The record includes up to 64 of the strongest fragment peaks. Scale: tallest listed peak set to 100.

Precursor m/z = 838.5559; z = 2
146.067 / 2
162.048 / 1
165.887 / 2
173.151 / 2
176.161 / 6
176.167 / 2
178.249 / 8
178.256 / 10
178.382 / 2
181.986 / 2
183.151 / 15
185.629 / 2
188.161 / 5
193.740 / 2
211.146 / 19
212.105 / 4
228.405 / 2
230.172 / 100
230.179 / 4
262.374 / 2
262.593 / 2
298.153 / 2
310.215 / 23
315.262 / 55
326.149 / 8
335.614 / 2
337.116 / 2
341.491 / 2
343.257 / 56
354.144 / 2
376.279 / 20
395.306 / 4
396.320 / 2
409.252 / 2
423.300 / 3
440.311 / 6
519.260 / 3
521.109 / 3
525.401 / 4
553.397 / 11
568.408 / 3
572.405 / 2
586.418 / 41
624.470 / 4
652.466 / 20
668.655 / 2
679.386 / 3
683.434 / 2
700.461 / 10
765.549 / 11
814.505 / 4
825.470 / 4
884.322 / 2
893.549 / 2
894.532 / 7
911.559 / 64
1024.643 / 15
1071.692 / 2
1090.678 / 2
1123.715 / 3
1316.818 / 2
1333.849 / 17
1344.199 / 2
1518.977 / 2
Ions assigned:
376.279 y(1) +K[TMT6plex]
586.418 y(3) +PL
700.461 y(4) +N
814.505 y(5) +N
911.559 y(6) +P
1024.643 y(7) +L
1123.715 y(8) +V
1333.849 y(10) +PI
343.257 b(1) +[TMT6plex]-I
440.311 b(2) +P
553.397 b(3) +I
652.466 b(4) +V
765.549 b(5) +L
568.408 y(3)-H2O
683.434 y(4)-NH3
894.532 y(6)-NH3
1316.818 y(10)-NH3
315.262 a(1)
525.401 a(3)
624.470 a(4)
183.151 int(PI-CO)
211.146 int(PI)
212.105 int(PN)
310.215 int(PIV)
326.149 int(PNN)
423.300 int(PIVL)
230.172 cleaved tag
Possible identities:
1. [TMT6plex]-IPIVLPNNPLK[TMT6plex] [99%]
Theoretical neutral mass: 1675.0802 Da | Precursor error: +10.2 ppm | From protein: Beta-lactamase domain protein (Dhaf_4704, B8FXU8) | Protein positions: 12-22 | Measured neutral mass: 1675.097 Da | Order not shown by the fragments: P9-L10

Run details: Species of origin: Desulfitobacterium hafniense DCB-2. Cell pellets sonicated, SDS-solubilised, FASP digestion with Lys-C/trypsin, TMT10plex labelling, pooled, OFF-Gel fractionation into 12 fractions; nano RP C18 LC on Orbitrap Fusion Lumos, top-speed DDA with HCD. Conditions of this sample: strain: DCB-2; material: cells; extract: OFF-Gel peptide fraction; fraction: 12. Digestion was done with trypsin. MS instrument: Orbitrap Fusion Lumos | fragmentation: HCD.